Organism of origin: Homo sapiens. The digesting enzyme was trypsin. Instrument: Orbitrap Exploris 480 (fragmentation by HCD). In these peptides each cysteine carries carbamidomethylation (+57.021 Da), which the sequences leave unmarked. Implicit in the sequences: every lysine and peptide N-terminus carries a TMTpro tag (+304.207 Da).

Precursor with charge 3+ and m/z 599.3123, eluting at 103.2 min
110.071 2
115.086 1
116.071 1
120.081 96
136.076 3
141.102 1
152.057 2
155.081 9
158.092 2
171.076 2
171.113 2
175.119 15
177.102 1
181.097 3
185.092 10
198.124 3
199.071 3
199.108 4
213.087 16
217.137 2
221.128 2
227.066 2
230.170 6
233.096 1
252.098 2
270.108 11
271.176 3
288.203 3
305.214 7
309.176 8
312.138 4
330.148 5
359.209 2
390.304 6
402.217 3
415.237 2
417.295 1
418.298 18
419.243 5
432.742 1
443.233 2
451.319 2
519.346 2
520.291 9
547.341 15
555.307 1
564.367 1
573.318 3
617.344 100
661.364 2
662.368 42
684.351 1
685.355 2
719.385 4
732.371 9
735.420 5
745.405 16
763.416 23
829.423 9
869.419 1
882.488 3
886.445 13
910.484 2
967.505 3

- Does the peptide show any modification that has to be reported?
  No modifications to list.

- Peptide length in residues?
  13 residues.

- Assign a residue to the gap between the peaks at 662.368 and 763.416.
  Taking the difference yields 101.048, in agreement with threonine (T), residue mass 101.048.

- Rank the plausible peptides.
  #1 LEDTFGPDPTMIR: firm, 99%

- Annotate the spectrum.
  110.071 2 unassigned
115.086 1 unassigned
116.071 1 unassigned
120.081 96 Imm-F
136.076 3 unassigned
141.102 1 unassigned
152.057 2 unassigned
155.081 9 int(GP)
158.092 2 y1-NH3
171.076 2 unassigned
171.113 2 int(PT-CO)
175.119 15 y1
177.102 1 unassigned
181.097 3 int(PT-H2O)
185.092 10 int(PD-CO)
198.124 3 unassigned
199.071 3 unassigned
199.108 4 int(PT)
213.087 16 int(PD)
217.137 2 unassigned
221.128 2 unassigned
227.066 2 unassigned
230.170 6 unassigned
233.096 1 int(TM)
252.098 2 unassigned
270.108 11 int(GPD)
271.176 3 y2-NH3
288.203 3 y2
305.214 7 cleaved tag
309.176 8 y5++
312.138 4 int(PTM-H2O)
330.148 5 int(PTM)
359.209 2 unassigned
390.304 6 a1
402.217 3 y3-NH3
415.237 2 unassigned
417.295 1 unassigned
418.298 18 b1
419.243 5 y3
432.742 1 unassigned
443.233 2 int(PTMI)
451.319 2 unassigned
519.346 2 a2
520.291 9 y4
547.341 15 b2
555.307 1 unassigned
564.367 1 unassigned
573.318 3 unassigned
617.344 100 y5
661.364 2 unassigned
662.368 42 b3
684.351 1 unassigned
685.355 2 unassigned
719.385 4 unassigned
732.371 9 y6
735.420 5 a4
745.405 16 b4-H2O
763.416 23 b4
829.423 9 y7
869.419 1 y8-NH3
882.488 3 a5
886.445 13 y8
910.484 2 b5
967.505 3 b6

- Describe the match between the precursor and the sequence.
  The expected m/z is 599.3122, making the error +0.2 ppm.